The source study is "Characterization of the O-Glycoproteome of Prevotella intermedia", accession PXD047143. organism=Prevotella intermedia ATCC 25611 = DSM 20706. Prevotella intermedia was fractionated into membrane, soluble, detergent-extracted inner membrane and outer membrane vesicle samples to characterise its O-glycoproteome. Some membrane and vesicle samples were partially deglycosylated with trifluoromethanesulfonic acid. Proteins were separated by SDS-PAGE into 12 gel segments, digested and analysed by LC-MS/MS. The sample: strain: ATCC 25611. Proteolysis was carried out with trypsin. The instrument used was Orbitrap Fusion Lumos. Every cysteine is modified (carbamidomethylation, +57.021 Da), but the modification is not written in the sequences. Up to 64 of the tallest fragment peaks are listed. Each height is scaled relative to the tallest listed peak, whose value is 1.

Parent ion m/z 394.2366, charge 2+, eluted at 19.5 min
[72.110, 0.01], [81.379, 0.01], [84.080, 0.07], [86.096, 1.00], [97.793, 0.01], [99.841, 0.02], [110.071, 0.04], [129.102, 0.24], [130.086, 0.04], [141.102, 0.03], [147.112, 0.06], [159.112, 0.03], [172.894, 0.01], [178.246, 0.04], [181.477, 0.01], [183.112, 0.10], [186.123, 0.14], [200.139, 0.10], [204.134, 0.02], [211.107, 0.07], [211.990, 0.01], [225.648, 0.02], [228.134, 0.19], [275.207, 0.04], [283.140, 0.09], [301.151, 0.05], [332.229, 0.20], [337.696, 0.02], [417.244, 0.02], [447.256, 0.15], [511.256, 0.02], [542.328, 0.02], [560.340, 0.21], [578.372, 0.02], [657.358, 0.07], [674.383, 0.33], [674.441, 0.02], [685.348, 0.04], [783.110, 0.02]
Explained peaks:
84.080,immonium K-NH3
86.096,immonium L/I
129.102,y1-H2O+
130.086,y1-NH3+
147.112,y1+
186.123,int. GK
200.139,a2+
211.107,b2-NH3+
228.134,b2+
275.207,y2+
301.151,int. DGK
332.229,y3+
337.696,y6++
447.256,y4+
542.328,y5-H2O+
560.340,y5+
657.358,y6-NH3+
674.383,y6+
Candidates, best first:
1. INIDGKK [0.99]
Chemical formula: C34H62N10O11; Mass error: -1.7 ppm; Residues whose order the peaks leave open: none